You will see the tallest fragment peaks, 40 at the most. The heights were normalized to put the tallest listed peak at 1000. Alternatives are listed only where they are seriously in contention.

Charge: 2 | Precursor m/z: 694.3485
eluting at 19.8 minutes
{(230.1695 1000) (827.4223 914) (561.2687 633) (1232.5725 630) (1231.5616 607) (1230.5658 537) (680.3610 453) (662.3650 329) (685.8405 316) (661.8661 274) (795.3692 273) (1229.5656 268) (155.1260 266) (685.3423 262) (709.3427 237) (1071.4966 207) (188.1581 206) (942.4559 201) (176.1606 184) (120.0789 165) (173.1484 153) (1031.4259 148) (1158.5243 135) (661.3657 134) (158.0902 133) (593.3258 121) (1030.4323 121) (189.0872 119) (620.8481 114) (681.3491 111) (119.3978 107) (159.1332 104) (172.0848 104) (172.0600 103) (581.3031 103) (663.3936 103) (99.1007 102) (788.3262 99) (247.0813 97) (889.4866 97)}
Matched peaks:
Imm-F	120.0789
whole tag	230.1695
b3	561.2687
y3	593.3258
y4	680.3610
parent-H2O 2+	685.3423
parent-NH3 2+	685.8405
b5	795.3692
y5	827.4223
y6	942.4559
y7	1071.4966
Sequence: [+229.1629]-SEDFSC[+57.0215]GK[+229.1629]
Certainty: very likely
Runners-up: none
PTMs: a TMT 6/10/11-plex tag on the N-terminus, carbamidomethylation on C6 and a TMT 6/10/11-plex tag on K8; Elemental formula: C53[13C]8H96N12[15N]2O20S; Calculated monoisotopic mass: 1386.6855 Da; Mass error: -2.2 ppm; Share of listed intensity explained: 44%; Bond coverage: 5 of 7; Source protein: PRKCSH domain-containing protein (HaLaN_05073, A0A699YK46); Location: 76-83; Measured neutral mass: 1386.682 Da

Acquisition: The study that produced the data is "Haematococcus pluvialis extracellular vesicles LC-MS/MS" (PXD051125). Experimental condition: organism: Haematococcus pluvialis; material: extracellular vesicles from culture medium; treatment: high light (350 µmol/m2/s) and sodium acetate (45 mM) stress; extract: exosome protein extraction kit, tryptic peptides; method: TMT labelling, HPLC fractionation, LC-MS/MS. Digestion of the proteins employed trypsin.